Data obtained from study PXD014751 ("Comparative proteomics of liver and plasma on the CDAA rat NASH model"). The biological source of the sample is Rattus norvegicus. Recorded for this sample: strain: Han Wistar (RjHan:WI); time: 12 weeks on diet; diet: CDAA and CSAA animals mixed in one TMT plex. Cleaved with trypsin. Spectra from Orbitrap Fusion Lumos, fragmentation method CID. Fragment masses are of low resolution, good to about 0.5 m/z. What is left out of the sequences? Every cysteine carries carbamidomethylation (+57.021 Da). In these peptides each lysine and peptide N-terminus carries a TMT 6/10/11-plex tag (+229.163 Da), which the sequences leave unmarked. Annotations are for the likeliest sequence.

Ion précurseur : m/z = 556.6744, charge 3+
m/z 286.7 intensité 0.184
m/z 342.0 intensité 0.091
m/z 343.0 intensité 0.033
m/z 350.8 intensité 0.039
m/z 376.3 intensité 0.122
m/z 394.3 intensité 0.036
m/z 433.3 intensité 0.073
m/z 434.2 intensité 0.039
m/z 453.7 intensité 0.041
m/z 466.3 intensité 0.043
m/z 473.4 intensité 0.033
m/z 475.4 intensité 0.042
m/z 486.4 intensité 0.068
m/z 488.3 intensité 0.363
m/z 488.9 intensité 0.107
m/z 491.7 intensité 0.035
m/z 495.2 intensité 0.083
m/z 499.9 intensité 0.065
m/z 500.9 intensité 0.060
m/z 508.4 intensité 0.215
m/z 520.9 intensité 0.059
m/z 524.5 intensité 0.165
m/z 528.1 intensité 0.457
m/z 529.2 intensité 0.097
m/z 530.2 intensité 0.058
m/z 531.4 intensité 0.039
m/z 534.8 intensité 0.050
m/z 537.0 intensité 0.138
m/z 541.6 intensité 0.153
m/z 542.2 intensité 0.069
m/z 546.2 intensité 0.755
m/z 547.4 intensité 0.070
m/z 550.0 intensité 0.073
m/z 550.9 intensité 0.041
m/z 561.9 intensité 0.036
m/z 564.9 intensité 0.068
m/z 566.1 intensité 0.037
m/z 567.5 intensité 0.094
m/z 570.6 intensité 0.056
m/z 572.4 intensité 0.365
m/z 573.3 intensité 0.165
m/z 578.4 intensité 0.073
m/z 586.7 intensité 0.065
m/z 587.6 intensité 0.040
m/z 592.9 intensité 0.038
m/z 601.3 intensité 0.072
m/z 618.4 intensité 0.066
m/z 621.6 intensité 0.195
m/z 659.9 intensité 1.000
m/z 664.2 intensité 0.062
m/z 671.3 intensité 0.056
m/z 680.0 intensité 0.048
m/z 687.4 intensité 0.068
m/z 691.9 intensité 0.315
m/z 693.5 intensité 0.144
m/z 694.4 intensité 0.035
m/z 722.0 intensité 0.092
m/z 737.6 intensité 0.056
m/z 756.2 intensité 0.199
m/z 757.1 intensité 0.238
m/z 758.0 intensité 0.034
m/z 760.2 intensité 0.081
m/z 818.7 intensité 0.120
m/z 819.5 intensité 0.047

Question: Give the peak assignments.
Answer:
| m/z | ion |
|---|---|
| 376.3 | y_1 |
| 433.3 | y_2 |
| 546.2 | y_3 |
| 693.5 | y_4 |
| 541.6 | y_7(2+) |
| 488.3 | b_4(2+) |
| 694.4 | y_4 isotope |

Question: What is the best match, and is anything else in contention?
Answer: {"KICDFLGK": "99%"}

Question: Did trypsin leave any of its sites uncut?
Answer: Missed cleavages: 1; C-terminal to K1.

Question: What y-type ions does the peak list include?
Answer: y1, y2, y3, y4 and y7.